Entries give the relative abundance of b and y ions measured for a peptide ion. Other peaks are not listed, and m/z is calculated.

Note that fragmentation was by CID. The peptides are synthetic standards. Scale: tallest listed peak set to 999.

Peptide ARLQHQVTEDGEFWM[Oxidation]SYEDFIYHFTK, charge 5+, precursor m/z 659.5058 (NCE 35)
198.118  2 y3++
228.146  6 b2
232.455  1 y5+++
235.148  6 b4++
245.473  8 b6+++
248.160  4 y2
270.150  4 y6+++
312.179  6 b8+++
319.173  3 y7+++
341.230  6 b3
348.179  4 y5++
355.193  6 b9+++
357.515  15 y8+++
367.706  17 b6++
393.535  6 b10+++
395.229  10 y3
400.529  10 y9+++
404.721  7 y6++
412.542  15 b11+++
417.241  36 b7++
455.557  38 b12+++
467.764  23 b8++
469.288  19 b4
478.255  36 y7++
483.894  11 y11+++
504.579  47 b13+++
532.286  100 b9++
532.288  100 y4
532.906  100 y12+++
535.769  14 y8++
566.606  138 b14+++
589.799  104 b10++
600.290  88 y9++
606.347  38 b5
618.310  154 b11++
643.955  763 y14+++
681.822  197 y10++
682.831  999 b12++
686.970  26 y15+++
695.351  30 y5
705.977  21 y16+++
725.338  664 y11++
734.406  24 b6
741.997  52 b18+++
756.365  949 b13++
780.339  37 b19+++
798.856  745 y12++
808.435  28 y6
829.362  18 b20+++
833.474  28 b7
849.405  92 b14++
854.039  31 y20+++
867.057  18 b21+++
891.895  467 y13++
896.725  4 y21+++
921.411  13 b22+++
922.923  29 b15++
934.522  11 b8
942.411  4 y22+++
955.504  17 y7
965.429  192 y14++
966.439  127 b16++
967.098  20 b23+++
985.097  2 y23+++
1022.792  8 y24+++
1047.971  3 b17++
1058.461  6 y16++
1063.564  7 b9
1070.531  4 y8
1074.826  5 y25+++
1112.492  9 b18++
1115.975  3 y17++
1170.005  1 b19++
1180.496  1 y18++
1199.573  1 y9
1235.613  4 b11
1362.636  1 y10
1511.724  1 b13

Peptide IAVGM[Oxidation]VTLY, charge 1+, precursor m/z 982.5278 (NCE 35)
284.197  2 b3
295.165  3 y2
341.218  4 b4
396.213  15 y3
488.254  73 b5
495.281  29 y4
587.322  254 b6
642.317  40 y5
688.370  283 b7
699.338  47 y6
798.407  194 y7
801.454  999 b8
869.444  15 y8

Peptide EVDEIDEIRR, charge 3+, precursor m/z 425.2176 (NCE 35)
166.114  3 y2++
175.119  13 y1
222.656  18 y3++
229.118  7 b2
287.177  46 y4++
344.690  695 y5++
401.233  999 y6++
444.304  1 y3
465.754  313 y7++
473.188  3 b4
523.267  885 y8++
550.267  13 b9++
572.801  3 y9++
573.347  4 y4
586.272  1 b5
701.299  2 b6
830.341  1 b7

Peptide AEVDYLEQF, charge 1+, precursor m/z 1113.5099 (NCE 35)
415.182  29 b4
423.187  39 y3
536.271  84 y4
578.246  115 b5
691.330  459 b6
699.335  69 y5
814.362  61 y6
820.372  673 b7
913.430  107 y7
948.431  999 b8
1042.473  3 y8

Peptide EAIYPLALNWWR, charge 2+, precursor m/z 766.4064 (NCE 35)
314.171  113 b3
361.198  63 y2
423.224  8 y6++
477.234  101 b4
528.293  206 y8++
547.278  73 y3
574.287  18 b5
609.825  361 y9++
661.320  154 y4
666.367  80 y10++
687.371  52 b6
701.885  25 y11++
758.408  188 b7
774.405  136 y5
845.442  122 y6
871.492  70 b8
958.526  61 y7
985.535  36 b9
1055.578  999 y8
1171.615  37 b10
1218.642  195 y9
1331.726  10 y10
1357.694  25 b11
1402.763  6 y11

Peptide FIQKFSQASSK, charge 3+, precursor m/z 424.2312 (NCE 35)
147.113  4 y1
196.611  3 y4++
234.145  117 y2
260.640  6 y5++
261.160  305 b2
304.156  9 y6++
321.177  44 y3
332.694  9 b5++
376.211  28 b6++
377.690  17 y7++
389.218  36 b3
392.214  110 y4
440.240  24 b7++
441.738  143 y8++
475.758  12 b8++
505.767  999 y9++
517.313  7 b4
519.274  7 b9++
520.273  41 y5
562.309  157 y10++
562.790  151 b10++
607.305  38 y6
664.382  7 b5
751.414  9 b6
754.373  47 y7
879.472  2 b7
882.468  6 y8
950.509  1 b8

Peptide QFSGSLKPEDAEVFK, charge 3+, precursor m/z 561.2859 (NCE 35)
197.128  7 y3++
261.650  7 y4++
276.134  99 b2
294.181  75 y2
297.168  7 y5++
354.682  2 y6++
363.166  17 b3
374.703  12 b7++
393.250  126 y3
419.203  7 y7++
420.188  13 b4
487.751  15 b9++
507.220  9 b5
522.292  75 y4
588.319  380 y10++
593.329  218 y5
620.304  26 b6
631.835  302 y11++
645.304  18 b12++
660.346  410 y12++
694.838  140 b13++
703.862  945 y13++
708.356  219 y6
748.399  42 b7
768.372  63 b14++
777.396  82 y14++
837.399  93 y7
845.452  7 b8
934.452  999 y8
974.494  12 b9
1062.547  4 y9
1089.521  1 b10
1160.558  1 b11